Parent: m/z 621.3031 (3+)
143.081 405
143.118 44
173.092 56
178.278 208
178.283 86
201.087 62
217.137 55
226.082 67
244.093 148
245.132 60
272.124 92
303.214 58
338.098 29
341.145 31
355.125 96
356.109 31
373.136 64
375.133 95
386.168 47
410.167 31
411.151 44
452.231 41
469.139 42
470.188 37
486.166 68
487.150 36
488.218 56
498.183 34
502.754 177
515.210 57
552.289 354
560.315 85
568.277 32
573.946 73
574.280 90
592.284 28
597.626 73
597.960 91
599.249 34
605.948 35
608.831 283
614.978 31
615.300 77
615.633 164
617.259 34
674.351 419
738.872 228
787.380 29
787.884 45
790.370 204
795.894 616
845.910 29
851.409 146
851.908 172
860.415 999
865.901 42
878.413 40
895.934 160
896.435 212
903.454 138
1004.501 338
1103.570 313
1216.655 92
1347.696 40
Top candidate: AAENEMIVTLDDQERK (0.99)
Modifications: none | Precursor mass error: -0.7 ppm | Explained intensity: 88% | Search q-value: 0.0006 | Taxon: Bacillus subtilis | Neutral mass: 1860.887 Da | Order not fixed by the main ion series: Q13-E14, R15-K16
Peaks accounted for: 143.081 -> b2, 173.092 -> int AE-CO, 201.087 -> int AE, 217.137 -> int MI-CO, 226.082 -> int EN-H2O, 244.093 -> int EN, 245.132 -> int MI, 272.124 -> b3, 303.214 -> y2, 355.125 -> int ENE-H2O, 373.136 -> int ENE, 375.133 -> int NEM, 386.168 -> b4, 452.231 -> y7++, 488.218 -> int NEMI, 498.183 -> b5-NH3, 502.754 -> y8++, 515.210 -> b5, 552.289 -> y9++, 560.315 -> y4, 573.946 -> y14+++, 574.280 -> y14+++ 13C, 597.626 -> y15+++, 597.960 -> y15+++ 13C, 608.831 -> y10++, 615.300 -> precursor-H2O+++, 615.633 -> precursor-NH3+++, 674.351 -> y11++, 738.872 -> y12++, 787.380 -> y13-NH3++, 787.884 -> y13-NH3++ 13C, 790.370 -> y6, 795.894 -> y13++, 851.409 -> y14-H2O++, 851.908 -> y14-NH3++, 860.415 -> y14++, 895.934 -> y15++, 896.435 -> y15++ 13C, 903.454 -> y7, 1004.501 -> y8, 1103.570 -> y9, 1216.655 -> y10, 1347.696 -> y11

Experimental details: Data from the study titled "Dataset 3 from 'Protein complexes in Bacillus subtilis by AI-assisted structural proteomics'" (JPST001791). Species of origin: Bacillus subtilis subsp. subtilis str. 168. Conditions of this sample: strain: 168; material: cells, soluble proteome; treatment: in-cell crosslinking with DSSO; extract: crosslinked peptides enriched by cation exchange and size exclusion chromatography. Proteolysis was carried out with trypsin. Measurements were performed with Orbitrap Fusion Lumos as the instrument.